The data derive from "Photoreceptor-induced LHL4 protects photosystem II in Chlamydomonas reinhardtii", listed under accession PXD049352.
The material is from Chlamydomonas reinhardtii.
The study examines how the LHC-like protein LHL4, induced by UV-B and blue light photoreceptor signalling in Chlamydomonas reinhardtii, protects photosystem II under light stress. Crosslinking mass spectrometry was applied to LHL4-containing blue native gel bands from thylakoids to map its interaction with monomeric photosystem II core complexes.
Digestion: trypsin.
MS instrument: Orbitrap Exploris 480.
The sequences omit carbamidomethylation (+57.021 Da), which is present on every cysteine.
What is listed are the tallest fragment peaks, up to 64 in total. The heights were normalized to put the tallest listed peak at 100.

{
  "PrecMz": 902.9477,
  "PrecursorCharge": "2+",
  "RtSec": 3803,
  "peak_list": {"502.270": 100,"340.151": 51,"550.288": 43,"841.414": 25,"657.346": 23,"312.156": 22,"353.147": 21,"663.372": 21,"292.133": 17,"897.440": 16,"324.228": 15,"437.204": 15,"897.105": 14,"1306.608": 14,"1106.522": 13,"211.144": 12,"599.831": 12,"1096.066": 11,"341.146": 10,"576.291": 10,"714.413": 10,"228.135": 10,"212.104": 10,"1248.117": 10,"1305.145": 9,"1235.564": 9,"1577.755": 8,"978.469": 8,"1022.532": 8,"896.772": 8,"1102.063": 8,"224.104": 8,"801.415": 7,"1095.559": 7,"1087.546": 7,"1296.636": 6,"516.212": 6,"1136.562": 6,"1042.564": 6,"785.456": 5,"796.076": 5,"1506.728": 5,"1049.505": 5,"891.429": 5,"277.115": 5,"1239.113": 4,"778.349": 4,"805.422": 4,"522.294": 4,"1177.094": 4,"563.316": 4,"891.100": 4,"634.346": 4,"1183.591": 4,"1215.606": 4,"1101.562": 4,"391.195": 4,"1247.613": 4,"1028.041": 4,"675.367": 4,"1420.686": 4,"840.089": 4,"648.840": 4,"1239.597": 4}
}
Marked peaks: no assignments
Assignment: no confident match
Observed mass: 1803.881 Da